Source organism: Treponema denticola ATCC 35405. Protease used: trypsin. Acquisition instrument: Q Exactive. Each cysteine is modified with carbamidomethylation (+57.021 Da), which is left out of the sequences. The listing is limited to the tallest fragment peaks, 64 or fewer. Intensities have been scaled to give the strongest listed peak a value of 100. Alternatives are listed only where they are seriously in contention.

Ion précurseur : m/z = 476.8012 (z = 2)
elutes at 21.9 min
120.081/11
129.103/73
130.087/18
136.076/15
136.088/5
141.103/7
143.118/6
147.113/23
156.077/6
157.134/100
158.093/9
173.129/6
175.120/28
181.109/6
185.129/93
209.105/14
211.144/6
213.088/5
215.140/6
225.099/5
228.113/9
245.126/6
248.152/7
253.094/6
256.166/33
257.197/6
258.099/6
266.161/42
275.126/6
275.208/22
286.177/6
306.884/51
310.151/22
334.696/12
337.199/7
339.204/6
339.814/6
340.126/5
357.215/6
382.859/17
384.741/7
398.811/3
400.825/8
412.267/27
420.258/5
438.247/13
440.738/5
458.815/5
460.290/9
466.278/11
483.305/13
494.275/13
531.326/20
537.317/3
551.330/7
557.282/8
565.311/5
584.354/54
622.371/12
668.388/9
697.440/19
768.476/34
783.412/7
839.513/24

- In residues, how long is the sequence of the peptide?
  Residues: 9.

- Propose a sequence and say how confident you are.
  LAAITAHKK, probability 99%

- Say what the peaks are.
  157.13  a2
185.13  b2
129.10  y1-H2O
584.35  y5
266.16  int(HK)
768.48  y7
256.17  b3
412.27  y3
839.51  y8
147.11  y1
310.15  int(TAH)
275.21  y2
697.44  y6
130.09  y1-NH3
209.11  int(AH)
438.25  int(TAHK)
483.31  y4
466.28  y4-NH3
337.20  int(AHK)
384.74  y7(2+)
257.20  y2-H2O
181.11  int(AH-CO)
286.18  int(AIT)
357.22  int(AAIT)
215.14  int(IT)
420.26  y8(2+)

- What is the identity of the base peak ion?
  The m/z 157.134 peak is a2, meaning the first 2 residues (LA), charge 1+, minus CO.

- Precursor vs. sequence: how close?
  Referenced to the computed m/z of 476.8006, the error is +1.4 ppm.

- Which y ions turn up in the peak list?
  y1, y2, y3, y4, y5, y6, y7 and y8.

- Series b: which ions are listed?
  b2 and b3.